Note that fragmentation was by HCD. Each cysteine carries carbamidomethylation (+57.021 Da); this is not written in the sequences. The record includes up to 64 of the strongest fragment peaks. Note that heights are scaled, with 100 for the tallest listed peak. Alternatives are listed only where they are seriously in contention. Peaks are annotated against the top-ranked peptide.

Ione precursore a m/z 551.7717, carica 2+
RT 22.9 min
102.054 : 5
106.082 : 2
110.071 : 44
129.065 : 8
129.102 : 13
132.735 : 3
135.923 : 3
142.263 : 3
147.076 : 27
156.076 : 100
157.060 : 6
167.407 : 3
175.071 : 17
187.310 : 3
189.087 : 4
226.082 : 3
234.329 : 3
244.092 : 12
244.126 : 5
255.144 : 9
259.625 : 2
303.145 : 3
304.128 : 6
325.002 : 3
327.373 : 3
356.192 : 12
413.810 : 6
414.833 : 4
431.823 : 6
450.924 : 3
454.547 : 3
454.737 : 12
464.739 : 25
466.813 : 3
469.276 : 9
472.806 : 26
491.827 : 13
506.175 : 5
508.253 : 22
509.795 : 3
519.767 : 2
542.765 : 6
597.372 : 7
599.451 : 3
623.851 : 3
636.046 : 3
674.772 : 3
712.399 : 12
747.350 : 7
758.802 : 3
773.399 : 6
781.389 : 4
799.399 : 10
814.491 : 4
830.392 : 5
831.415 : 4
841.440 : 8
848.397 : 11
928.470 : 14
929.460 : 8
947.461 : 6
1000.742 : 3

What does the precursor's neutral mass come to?
In daltons, 1101.529, from (m/z − 1.00728) × 2.

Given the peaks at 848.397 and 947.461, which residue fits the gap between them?
It works out to 99.064, which fits valine (V) (residue mass 99.068).

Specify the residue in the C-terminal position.
It is histidine (H).

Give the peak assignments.
- y1+, 156.076
- immonium H, 110.071
- a2+, 147.076
- y8++, 464.739
- y9++, 508.253
- b2+, 175.071
- y8+, 928.470
- b3-H2O+, 244.092
- y3+, 356.192
- y6+, 712.399
- b8+, 848.397
- y2+, 255.144
- y4+, 469.276
- b9-H2O+, 929.460
- y7+, 841.440
- b7+, 747.350
- y5+, 597.372
- prec-H2O++, 542.765
- b9+, 947.461
- b2-H2O+, 157.060
- b5+, 506.175
- b8-H2O+, 830.392
- immonium E, 102.054

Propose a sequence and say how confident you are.
SSSEDKITVH
Confidence in the match: almost certain

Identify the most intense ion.
The peak at m/z 156.076 is assigned to y1+, which represents the last residue (H), charge 1+.

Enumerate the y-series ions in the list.
y1, y2, y3, y4, y5, y6, y7, y8 and y9.